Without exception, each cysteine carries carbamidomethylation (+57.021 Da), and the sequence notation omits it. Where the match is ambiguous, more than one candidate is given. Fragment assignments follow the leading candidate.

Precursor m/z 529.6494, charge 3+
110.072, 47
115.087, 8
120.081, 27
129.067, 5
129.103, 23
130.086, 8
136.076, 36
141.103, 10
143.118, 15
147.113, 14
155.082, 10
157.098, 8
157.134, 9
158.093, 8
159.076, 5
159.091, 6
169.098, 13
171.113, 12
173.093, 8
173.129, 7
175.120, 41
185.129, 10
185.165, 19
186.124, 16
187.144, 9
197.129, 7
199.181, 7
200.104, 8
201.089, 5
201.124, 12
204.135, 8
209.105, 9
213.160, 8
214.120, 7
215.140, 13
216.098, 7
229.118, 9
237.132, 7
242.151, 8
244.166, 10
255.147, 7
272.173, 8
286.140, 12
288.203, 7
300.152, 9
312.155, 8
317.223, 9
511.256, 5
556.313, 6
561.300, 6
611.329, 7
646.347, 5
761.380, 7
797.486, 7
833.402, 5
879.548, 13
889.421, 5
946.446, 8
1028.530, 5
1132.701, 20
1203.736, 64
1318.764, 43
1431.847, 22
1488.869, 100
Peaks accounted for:
* 147.113 = y1+
* 204.135 = y2+
* 317.223 = y3+
* 797.486 = y8+
* 213.160 = b2+
* 129.103 = y1-H2O+
* 130.086 = y1-NH3+
* 186.124 = y2-H2O+
* 185.165 = a2+
* 110.072 = Imm-H
Hits:
  LVNAALHAPVIGNLGK - fairly high, 90%
PTMs: none
Elemental formula: C72H123N21O19
Theoretical neutral mass: 1585.9304 Da
Intensity explained: 18%
Cleavages seen: 5 of 15
Protein match: Anaerobic glycerol-3-phosphate dehydrogenase subunit C (glpC, A0ABY3YT75)

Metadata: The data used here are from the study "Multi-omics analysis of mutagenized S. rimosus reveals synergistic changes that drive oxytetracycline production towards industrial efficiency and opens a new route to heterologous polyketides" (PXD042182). This one is from Streptomyces rimosus subsp. rimosus. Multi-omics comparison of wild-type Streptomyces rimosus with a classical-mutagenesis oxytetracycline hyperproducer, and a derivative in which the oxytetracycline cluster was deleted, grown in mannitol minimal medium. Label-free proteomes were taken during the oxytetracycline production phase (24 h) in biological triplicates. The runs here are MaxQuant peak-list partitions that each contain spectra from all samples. Conditions of this sample: material: cells. Proteins were cut into peptides with trypsin. MS instrument: Q Exactive HF. Multiply charged fragments may be listed at their singly charged m/z, since the data were charge-deconvoluted.